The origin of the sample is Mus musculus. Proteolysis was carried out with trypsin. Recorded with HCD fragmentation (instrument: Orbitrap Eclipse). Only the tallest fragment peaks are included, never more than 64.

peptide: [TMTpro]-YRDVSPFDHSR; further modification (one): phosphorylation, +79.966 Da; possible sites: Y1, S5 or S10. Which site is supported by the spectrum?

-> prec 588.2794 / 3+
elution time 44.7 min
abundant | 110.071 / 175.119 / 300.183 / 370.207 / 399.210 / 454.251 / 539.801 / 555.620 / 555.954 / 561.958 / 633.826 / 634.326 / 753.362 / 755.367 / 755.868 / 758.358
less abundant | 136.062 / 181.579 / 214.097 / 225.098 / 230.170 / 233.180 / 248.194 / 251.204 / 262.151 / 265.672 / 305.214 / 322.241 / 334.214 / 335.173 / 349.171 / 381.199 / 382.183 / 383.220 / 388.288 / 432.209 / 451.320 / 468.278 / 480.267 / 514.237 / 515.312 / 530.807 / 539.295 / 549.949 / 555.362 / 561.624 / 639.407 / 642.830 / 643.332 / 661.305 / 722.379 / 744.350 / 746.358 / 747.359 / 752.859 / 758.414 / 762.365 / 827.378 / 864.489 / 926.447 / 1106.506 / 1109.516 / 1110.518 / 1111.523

Checked against b3^2 at 370.207 and b1 at 468.278: S5 fits, no fit for Y1. It is S5, and not S10, that fits y2 at 262.151, y3 at 399.210 and y6 at 758.358. The site turns out to be S5: [TMTpro]-YRDVS[Phospho]PFDHSR.

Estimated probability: 0.99
Peak labels:
* 175.119 = y1
* 262.151 = y2
* 399.210 = y3
* 514.237 = y4
* 661.305 = y5
* 758.358 = y6
* 468.278 = b1
* 370.207 = b3^2
* 381.199 = y3-18
* 382.183 = y3-17
* 827.378 = y7-98
* 926.447 = y8-98
* 722.379 = b3-17
* 454.251 = b5-98^2
* 633.826 = b8-98^2
* 555.620 = parent-98^3
* 110.071 = H immonium
* 305.214 = intact tag
* 634.326 = b8-98^2 iso1